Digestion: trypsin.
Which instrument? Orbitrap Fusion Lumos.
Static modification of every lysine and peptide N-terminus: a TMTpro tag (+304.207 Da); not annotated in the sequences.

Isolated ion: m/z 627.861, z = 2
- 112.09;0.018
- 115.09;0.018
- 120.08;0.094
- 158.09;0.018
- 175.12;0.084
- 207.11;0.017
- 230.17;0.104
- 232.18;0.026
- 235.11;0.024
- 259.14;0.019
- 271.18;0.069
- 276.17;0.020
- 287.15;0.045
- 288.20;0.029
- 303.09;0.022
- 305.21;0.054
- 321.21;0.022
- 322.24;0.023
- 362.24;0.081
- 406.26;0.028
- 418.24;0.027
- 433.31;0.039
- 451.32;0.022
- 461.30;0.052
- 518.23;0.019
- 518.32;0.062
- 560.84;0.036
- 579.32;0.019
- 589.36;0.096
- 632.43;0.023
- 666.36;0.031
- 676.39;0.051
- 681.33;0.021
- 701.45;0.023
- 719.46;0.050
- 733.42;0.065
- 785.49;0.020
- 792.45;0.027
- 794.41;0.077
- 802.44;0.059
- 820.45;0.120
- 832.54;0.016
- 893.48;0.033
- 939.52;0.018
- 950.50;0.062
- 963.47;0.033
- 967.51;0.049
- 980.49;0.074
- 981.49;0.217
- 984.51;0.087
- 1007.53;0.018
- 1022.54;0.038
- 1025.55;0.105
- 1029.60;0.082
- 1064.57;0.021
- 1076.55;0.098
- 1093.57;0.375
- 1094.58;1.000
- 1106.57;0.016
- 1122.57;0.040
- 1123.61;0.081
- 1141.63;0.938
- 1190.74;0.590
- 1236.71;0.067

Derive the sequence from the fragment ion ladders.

Neutral precursor mass: 1253.707 Da, from m/z 627.861 at charge 2+.

The y ions, taken from the C-terminus, build up from water plus a proton (19.018):
y2 288.20: +269.18 = a gap that may be L/I + R (this step gives no order)
y? 579.32: +291.12 = a gap that may be Q + Y (this step gives no order)
y? 666.36: +87.04 = S
y? 794.41: +128.05 = a gap that may be Q, or A + G (this step gives no order)
y? 893.48: +99.07 = V
Difference between MH+ and the last y ion: 361.23 = G with the terminal +304.21

Start at 1.007 (a proton) and follow the b series from the N-terminus:
b1 362.24: +361.23 = G with the terminal +304.21
b2 461.30: +99.06 = V
b3 518.32: +57.02 = G
b4 589.36: +71.04 = A
b5 676.39: +87.03 = S
b6 733.42: +57.03 = G
b7 820.45: +87.03 = S
b8 967.51: +147.06 = F
b9 1123.61: +156.10 = R
Last b -> MH+ - H2O (whole peptide): 113.09 = L/I

Calculated mass 1253.705 Da; matched peptide GVGASGSFRL. These steps cannot tell L from I.

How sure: 0.99
Matched peaks:
| m/z | ion |
|---|---|
| 112.09 | imm(R-NH3) |
| 120.08 | imm(F) |
| 271.18 | y2-NH3 |
| 288.20 | y2 |
| 305.21 | cleaved tag |
| 362.24 | b1 |
| 418.24 | y3-NH3 |
| 433.31 | a2 |
| 461.30 | b2 |
| 518.32 | b3 |
| 579.32 | y5 |
| 589.36 | b4 |
| 666.36 | y6 |
| 676.39 | b5 |
| 733.42 | b6 |
| 792.45 | a7 |
| 794.41 | y8 |
| 802.44 | b7-H2O |
| 820.45 | b7 |
| 893.48 | y9 |
| 939.52 | a8 |
| 967.51 | b8 |
| 1123.61 | b9 |